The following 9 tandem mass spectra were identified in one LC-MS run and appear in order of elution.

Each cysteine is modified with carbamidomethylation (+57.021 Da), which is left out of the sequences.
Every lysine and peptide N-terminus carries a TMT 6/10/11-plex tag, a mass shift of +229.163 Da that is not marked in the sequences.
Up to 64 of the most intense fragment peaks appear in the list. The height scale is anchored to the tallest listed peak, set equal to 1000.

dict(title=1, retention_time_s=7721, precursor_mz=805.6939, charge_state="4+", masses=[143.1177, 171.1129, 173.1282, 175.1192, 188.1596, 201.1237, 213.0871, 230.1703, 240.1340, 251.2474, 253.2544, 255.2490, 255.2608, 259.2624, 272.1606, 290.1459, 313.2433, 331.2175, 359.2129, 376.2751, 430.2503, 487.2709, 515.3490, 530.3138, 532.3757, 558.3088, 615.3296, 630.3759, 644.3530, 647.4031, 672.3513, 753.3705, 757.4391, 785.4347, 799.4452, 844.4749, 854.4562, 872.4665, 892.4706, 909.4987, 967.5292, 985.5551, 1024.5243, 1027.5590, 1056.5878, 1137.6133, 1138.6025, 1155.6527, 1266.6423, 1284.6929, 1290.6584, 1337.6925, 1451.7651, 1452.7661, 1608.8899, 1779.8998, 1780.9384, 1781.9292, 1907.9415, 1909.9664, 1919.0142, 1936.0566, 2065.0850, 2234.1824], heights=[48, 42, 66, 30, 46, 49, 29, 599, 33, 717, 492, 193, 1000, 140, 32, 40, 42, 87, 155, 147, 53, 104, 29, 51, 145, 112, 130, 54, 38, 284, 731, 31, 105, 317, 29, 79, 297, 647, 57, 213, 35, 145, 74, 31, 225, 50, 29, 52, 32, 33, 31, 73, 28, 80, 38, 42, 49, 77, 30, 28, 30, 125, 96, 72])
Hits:
1. EAGAGGLSIAVEGPSKAELDFDDRK	99%
What each peak is: 672.3513 = b6, 872.4665 = b8, 230.1703 = tag ion, 785.4347 = b7, 854.4562 = b8-H2O, 647.4031 = y3, 1056.5878 = b10, 909.4987 = y5, 359.2129 = b1, 376.2751 = y1, 985.5551 = b9, 532.3757 = y2, 615.3296 = b5, 1936.0566 = y13, 558.3088 = b4, 757.4391 = a7, 487.2709 = b3, 2065.0850 = y14, 331.2175 = a1, 844.4749 = a8, 1024.5243 = y6, 1337.6925 = y9, 173.1282 = internal LS-CO, 892.4706 = y5-NH3, 630.3759 = y3-NH3, 430.2503 = b2, 1155.6527 = b11, 530.3138 = a4, 1137.6133 = y7, 201.1237 = internal LS, 143.1177 = internal GL-CO, 171.1129 = internal GL, 644.3530 = a6, 1284.6929 = b12, 272.1606 = internal SIA, 1266.6423 = y8, 1919.0142 = y13-NH3, 515.3490 = y2-NH3

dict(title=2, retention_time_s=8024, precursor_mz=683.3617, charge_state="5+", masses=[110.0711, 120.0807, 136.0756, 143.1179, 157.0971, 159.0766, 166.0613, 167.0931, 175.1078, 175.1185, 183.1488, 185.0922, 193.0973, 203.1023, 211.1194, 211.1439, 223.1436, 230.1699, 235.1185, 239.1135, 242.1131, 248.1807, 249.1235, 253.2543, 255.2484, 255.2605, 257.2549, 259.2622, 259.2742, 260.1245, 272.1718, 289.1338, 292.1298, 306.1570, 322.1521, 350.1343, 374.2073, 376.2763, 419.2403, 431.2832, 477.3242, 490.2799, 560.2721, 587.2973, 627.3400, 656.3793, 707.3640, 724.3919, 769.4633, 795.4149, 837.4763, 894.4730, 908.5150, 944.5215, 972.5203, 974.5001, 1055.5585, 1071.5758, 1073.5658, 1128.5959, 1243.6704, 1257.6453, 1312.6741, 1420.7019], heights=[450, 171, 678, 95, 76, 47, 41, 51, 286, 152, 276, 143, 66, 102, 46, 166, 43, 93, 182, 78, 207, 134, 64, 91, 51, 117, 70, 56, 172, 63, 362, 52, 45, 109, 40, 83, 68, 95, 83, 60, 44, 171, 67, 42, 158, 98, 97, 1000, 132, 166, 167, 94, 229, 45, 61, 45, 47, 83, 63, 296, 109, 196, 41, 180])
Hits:
1. TTGIVLDSGDGVTHTVPIYEGYALPHAIMR	90%
What each peak is: 724.3919 = y6, 136.0756 = Y immonium, 110.0711 = H immonium, 1128.5959 = y10, 183.1488 = internal PI-CO, 908.5150 = y8, 1257.6453 = y11, 235.1185 = internal PH, 1420.7019 = y12, 490.2799 = y4, 837.4763 = y7, 211.1439 = internal PI, 627.3400 = y5, 175.1185 = y1, 306.1570 = y2, 707.3640 = y6-NH3, 230.1699 = tag ion, 1071.5758 = y9, 350.1343 = internal YEG, 419.2403 = y3, 239.1135 = internal TH, 157.0971 = internal GV, 374.2073 = internal PIY, 560.2721 = internal PIYEG, 289.1338 = y2-NH3, 159.0766 = internal TG, 211.1194 = internal TH-CO, 292.1298 = internal GYA

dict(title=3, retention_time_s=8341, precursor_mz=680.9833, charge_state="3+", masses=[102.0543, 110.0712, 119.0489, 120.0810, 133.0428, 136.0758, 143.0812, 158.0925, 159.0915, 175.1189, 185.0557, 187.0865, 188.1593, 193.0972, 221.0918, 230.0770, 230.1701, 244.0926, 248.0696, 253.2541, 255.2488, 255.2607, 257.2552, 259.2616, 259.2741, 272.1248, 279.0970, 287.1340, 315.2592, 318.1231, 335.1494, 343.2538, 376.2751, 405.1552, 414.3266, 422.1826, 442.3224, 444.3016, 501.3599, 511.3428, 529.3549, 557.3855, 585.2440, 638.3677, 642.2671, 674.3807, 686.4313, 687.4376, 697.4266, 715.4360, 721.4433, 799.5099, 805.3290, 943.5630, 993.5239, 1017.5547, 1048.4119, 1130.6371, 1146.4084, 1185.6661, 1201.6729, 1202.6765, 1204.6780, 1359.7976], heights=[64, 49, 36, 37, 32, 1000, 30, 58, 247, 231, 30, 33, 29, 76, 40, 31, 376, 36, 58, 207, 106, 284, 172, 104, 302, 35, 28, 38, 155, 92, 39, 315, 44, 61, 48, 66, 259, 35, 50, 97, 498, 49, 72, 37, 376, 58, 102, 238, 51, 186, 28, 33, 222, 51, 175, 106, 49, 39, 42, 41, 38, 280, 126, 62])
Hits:
1. LVSWYDNEYGYSCR	99%
What each peak is: 136.0758 = Y immonium, 529.3549 = b3, 642.2671 = y5, 230.1701 = tag ion, 343.2538 = b1, 442.3224 = b2, 159.0915 = W immonium, 687.4376 = a4, 175.1189 = y1, 805.3290 = y6, 715.4360 = b4, 993.5239 = b6, 315.2592 = a1, 511.3428 = b3-H2O, 318.1231 = y2-NH3, 193.0972 = internal YG-CO, 585.2440 = y4, 422.1826 = y3, 102.0543 = E immonium, 405.1552 = y3-NH3, 158.0925 = y1-NH3, 248.0696 = internal SC, 697.4266 = b4-H2O, 501.3599 = a3, 1048.4119 = y8, 414.3266 = a2, 1146.4084 = y9-NH3, 221.0918 = internal YG, 335.1494 = y2, 244.0926 = internal NE, 133.0428 = C(cam) immonium, 230.0770 = internal DN, 279.0970 = internal YD
Likely interfering peptide: LTLELSGLER [z=2] - 444.3016 = b2, 557.3855 = b3, 674.3807 = y6, 686.4313 = b4, 799.5099 = b5, 943.5630 = b7, 1017.5547 = y9

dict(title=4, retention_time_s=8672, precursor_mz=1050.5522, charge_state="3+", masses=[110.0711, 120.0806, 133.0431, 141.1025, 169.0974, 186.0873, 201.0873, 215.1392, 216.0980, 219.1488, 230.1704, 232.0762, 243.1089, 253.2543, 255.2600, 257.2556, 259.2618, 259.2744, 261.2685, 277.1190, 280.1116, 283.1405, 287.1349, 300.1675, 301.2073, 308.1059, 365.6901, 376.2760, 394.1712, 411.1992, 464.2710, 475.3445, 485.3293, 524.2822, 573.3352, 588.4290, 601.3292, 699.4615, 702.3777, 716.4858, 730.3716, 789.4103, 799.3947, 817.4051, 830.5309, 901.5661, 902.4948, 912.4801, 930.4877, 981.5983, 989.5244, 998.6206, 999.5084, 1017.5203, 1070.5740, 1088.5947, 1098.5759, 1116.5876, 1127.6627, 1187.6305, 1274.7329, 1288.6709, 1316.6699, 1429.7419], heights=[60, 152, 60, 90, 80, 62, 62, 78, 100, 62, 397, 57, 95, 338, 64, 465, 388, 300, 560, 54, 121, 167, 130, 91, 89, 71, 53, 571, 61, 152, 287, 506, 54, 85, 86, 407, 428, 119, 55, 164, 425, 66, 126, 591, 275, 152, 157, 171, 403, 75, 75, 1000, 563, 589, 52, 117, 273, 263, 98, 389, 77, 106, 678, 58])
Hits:
1. AYHESLSVAEITNACFEPANQLVK	99%
What each peak is: 998.6206 = y7, 1316.6699 = b10, 817.4051 = b5, 1017.5203 = b7, 376.2760 = y1, 999.5084 = b7-H2O, 475.3445 = y2, 601.3292 = b3, 730.3716 = b4, 588.4290 = y3, 930.4877 = b6, 230.1704 = tag ion, 1187.6305 = b9, 464.2710 = b2, 830.5309 = y5, 1098.5759 = b8-H2O, 1116.5876 = b8, 912.4801 = b6-H2O, 283.1405 = internal PAN, 716.4858 = y4, 902.4948 = a6, 901.5661 = y6, 120.0806 = F immonium, 411.1992 = internal PANQ, 287.1349 = internal TNA, 799.3947 = b5-H2O, 280.1116 = internal CF-CO, 699.4615 = y4-NH3, 1088.5947 = a8, 1288.6709 = a10, 216.0980 = internal TN, 1127.6627 = y8, 243.1089 = internal NQ, 141.1025 = internal PA-CO, 301.2073 = b1, 573.3352 = a3, 524.2822 = internal PANQL, 169.0974 = internal PA, 215.1392 = internal IT, 1274.7329 = y9, 989.5244 = a7, 981.5983 = y7-NH3, 308.1059 = internal CF, 789.4103 = a5, 201.0873 = internal AE, 186.0873 = internal NA, 133.0431 = C(cam) immonium, 110.0711 = H immonium, 1429.7419 = b11, 232.0762 = internal AC, 702.3777 = a4, 277.1190 = internal FE, 365.6901 = b4^2

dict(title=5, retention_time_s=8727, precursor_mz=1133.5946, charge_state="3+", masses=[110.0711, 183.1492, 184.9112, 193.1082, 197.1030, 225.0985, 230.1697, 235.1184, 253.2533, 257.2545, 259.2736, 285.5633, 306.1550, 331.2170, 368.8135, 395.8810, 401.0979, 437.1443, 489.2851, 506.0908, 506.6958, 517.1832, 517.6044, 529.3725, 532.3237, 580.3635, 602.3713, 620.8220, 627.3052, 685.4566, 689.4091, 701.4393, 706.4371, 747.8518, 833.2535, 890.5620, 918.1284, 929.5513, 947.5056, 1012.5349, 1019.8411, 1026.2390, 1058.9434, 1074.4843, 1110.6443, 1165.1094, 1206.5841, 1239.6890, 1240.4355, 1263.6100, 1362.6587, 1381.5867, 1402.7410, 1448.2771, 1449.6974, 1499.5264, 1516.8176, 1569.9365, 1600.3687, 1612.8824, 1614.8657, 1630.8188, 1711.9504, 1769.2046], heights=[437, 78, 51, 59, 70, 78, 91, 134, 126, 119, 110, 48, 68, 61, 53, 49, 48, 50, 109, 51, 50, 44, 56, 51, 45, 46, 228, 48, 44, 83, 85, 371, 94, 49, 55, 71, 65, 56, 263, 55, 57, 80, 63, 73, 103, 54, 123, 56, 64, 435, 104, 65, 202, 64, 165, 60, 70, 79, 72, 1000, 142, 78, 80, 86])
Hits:
1. TTGIVMDSGDGVSHTVPIYEGYALPHAILR	99%
What each peak is: 1612.8824 = y14, 110.0711 = H immonium, 1263.6100 = b11, 701.4393 = b5, 947.5056 = b7, 602.3713 = b4, 1402.7410 = y12, 1449.6974 = b13, 235.1184 = internal PH, 1206.5841 = b10, 489.2851 = b3, 1362.6587 = b12, 1110.6443 = y10, 706.4371 = y6, 230.1697 = tag ion, 689.4091 = y6-NH3, 1711.9504 = y15, 225.0985 = internal SH, 890.5620 = y8, 197.1030 = internal SH-CO, 306.1550 = internal PHA, 331.2170 = b1, 1239.6890 = y11, 532.3237 = internal PHAIL

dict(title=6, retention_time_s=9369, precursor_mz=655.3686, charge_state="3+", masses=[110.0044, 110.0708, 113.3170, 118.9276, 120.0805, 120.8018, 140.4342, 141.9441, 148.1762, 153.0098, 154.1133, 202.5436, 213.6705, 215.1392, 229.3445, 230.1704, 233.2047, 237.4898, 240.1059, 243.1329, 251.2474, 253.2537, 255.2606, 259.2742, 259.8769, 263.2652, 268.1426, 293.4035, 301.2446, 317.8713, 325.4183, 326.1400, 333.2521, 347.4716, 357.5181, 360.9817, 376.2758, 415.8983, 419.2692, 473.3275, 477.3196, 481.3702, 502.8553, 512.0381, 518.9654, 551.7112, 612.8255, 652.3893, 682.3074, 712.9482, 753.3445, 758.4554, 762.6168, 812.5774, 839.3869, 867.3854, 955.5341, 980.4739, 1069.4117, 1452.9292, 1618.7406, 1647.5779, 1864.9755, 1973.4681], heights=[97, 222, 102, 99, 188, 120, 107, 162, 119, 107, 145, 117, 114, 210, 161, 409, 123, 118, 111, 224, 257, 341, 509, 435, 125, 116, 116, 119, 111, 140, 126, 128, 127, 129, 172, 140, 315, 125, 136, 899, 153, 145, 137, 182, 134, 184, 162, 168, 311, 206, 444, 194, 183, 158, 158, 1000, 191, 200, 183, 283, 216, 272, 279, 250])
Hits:
1. YCEANLLLGDIPK	99%
What each peak is: 867.3854 = b5, 473.3275 = y2, 753.3445 = b4, 230.1704 = tag ion, 376.2758 = y1, 682.3074 = b3, 980.4739 = b6, 758.4554 = y5, 839.3869 = a5

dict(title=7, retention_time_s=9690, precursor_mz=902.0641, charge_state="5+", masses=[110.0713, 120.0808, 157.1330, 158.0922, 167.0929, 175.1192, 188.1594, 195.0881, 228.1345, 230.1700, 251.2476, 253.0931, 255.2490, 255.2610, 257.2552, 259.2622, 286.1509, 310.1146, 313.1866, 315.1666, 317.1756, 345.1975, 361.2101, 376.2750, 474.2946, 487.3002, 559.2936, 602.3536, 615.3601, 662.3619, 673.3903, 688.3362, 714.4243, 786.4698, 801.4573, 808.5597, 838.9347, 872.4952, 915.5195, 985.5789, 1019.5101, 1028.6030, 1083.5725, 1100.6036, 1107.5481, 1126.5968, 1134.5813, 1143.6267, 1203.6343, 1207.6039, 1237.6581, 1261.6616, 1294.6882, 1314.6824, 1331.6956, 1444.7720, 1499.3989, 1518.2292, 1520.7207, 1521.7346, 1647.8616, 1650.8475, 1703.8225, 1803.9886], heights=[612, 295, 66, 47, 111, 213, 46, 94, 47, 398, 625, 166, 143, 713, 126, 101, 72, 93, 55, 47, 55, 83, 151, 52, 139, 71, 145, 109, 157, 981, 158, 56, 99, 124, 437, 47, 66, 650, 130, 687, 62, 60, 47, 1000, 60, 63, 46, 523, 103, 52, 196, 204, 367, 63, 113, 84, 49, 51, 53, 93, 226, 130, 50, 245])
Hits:
1. DVDETKDWIDEKDFALNNDNFGHDLASVQALQR	90%
What each peak is: 1100.6036 = y10, 985.5789 = y9, 872.4952 = y8, 110.0713 = H immonium, 801.4573 = y7, 230.1700 = tag ion, 1294.6882 = y12, 120.0808 = F immonium, 175.1192 = y1, 1261.6616 = b7, 1237.6581 = y11, 253.0931 = internal HD, 615.3601 = y5, 559.2936 = b3, 167.0929 = internal GH-CO, 1203.6343 = b14-H2O^2, 714.4243 = y6, 195.0881 = internal GH, 310.1146 = internal GHD, 345.1975 = b1, 286.1509 = y2-NH3, 487.3002 = y4, 688.3362 = b4, 313.1866 = internal QAL, 158.0922 = y1-NH3, 228.1345 = internal LN, 1083.5725 = y10-NH3, 315.1666 = internal SVQ

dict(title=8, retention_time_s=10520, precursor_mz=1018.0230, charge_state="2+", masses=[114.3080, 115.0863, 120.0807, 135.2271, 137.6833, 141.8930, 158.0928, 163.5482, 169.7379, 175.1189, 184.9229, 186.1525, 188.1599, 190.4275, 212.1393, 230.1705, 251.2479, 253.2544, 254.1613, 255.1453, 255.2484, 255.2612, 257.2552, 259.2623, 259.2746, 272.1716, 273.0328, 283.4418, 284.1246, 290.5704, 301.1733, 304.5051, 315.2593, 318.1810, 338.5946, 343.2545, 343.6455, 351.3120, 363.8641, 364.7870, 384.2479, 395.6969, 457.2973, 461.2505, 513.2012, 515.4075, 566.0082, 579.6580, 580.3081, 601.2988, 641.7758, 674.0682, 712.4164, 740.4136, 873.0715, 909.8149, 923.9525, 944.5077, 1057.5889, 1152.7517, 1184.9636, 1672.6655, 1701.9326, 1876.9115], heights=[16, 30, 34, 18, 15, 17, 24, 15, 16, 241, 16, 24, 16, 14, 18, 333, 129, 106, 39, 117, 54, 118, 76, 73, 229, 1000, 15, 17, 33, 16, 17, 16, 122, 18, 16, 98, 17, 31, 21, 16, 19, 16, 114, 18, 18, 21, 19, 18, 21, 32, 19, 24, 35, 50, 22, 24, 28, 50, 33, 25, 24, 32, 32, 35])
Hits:
1. INPGEFGLFLSDEDPR	90%
What each peak is: 272.1716 = y2, 230.1705 = tag ion, 175.1189 = y1, 315.2593 = a1, 255.1453 = y2-NH3, 457.2973 = b2, 343.2545 = b1, 740.4136 = b5, 944.5077 = b7, 254.1613 = y2-H2O, 712.4164 = a5, 120.0807 = F immonium, 1057.5889 = b8, 284.1246 = internal PGE, 601.2988 = internal PGEFGL, 158.0928 = y1-NH3, 318.1810 = internal FGL

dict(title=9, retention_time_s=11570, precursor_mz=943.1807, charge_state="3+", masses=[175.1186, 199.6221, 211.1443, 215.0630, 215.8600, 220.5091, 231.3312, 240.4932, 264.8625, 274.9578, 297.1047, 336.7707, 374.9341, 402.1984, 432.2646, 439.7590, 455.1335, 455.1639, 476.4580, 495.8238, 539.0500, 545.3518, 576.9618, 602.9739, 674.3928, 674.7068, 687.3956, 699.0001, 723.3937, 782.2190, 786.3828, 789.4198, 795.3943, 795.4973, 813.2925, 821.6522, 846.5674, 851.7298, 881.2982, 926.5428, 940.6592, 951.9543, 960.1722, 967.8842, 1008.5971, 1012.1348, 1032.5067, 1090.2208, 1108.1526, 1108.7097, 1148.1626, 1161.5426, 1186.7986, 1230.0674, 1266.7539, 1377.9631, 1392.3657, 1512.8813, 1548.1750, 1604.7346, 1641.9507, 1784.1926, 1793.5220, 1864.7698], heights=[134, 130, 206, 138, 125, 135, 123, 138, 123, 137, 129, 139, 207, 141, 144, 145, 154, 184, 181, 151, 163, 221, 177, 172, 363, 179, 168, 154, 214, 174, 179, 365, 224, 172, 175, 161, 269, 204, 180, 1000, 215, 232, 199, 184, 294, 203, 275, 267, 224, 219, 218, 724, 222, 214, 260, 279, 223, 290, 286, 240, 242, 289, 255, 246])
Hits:
1. TTIEDQDELSSLLQVPLVAGTVNR	90%
What each peak is: 926.5428 = y9, 1161.5426 = b8, 789.4198 = b5, 674.3928 = b4, 1032.5067 = b7, 1266.7539 = y12, 545.3518 = b3, 432.2646 = b2, 175.1186 = y1

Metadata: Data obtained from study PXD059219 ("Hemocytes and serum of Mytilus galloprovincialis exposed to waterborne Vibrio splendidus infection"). The biological source of the sample is Mytilus galloprovincialis. Experimental condition: run type: fraction series; material: hemocytes; tmt mix: 5 control and 5 Vibrio splendidus infected pools; fraction: high pH fraction 5. Digestion enzyme: trypsin. MS/MS acquired on LTQ Orbitrap Elite.